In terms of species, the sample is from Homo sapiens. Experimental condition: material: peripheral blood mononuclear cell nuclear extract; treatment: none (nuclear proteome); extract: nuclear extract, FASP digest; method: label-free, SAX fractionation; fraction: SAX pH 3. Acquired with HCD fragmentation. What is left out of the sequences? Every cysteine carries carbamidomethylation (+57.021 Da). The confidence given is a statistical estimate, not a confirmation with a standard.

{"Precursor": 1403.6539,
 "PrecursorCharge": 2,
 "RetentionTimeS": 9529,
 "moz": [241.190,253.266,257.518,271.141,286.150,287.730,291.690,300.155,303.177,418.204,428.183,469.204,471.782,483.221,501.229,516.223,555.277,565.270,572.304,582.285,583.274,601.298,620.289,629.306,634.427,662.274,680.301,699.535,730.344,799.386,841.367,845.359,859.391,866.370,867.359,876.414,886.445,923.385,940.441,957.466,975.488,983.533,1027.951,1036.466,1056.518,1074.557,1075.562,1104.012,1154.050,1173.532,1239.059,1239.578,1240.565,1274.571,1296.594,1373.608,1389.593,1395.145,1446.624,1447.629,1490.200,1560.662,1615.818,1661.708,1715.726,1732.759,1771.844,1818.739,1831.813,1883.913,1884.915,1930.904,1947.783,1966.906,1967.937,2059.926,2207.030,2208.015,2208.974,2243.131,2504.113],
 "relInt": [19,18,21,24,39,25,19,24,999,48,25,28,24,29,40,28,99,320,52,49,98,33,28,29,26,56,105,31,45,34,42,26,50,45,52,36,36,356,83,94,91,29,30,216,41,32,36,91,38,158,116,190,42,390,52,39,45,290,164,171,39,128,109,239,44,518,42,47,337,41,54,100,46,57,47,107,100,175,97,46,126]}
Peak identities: [(303.177, "y2"), (418.204, "y3"), (565.270, "y4"), (680.301, "y5"), (866.370, "y7"), (923.385, "y8"), (1036.466, "y9"), (1173.532, "y10"), (1274.571, "y11"), (1389.593, "y12"), (1446.624, "y13"), (1560.662, "y14"), (1661.708, "y15"), (1732.759, "y16"), (1831.813, "y17"), (1930.904, "y18"), (2059.926, "y19"), (2207.030, "y20"), (1104.012, "y20++"), (1239.059, "y23++"), (1296.594, "y24++"), (501.229, "b5"), (876.414, "b8"), (975.488, "b9"), (1074.557, "b10"), (1883.913, "b18"), (2504.113, "b24"), (286.150, "y2-NH3"), (1715.726, "y16-NH3"), (483.221, "b5-H2O"), (582.285, "b6-H2O"), (583.274, "b6-NH3"), (730.344, "b7-NH3"), (859.391, "b8-NH3"), (957.466, "b9-H2O"), (1056.518, "b10-H2O"), (1395.145, "prec-NH3++"), (271.141, "internal-NGV"), (1075.562, "b10 M+1"), (1447.629, "y13 M+1"), (1884.915, "b18 M+1"), (2208.015, "y20 M+1")]
Potential peptides:
* TIDNGVFEVVATNGDTHLGGEDFDQR [99%]
Bonds covered: 21 of 25
From protein: Endoplasmic reticulum chaperone BiP (HSPA5, P11021)
Stretches of unproven order: T1-I2, N4-G5, G20-E21, Q25-R26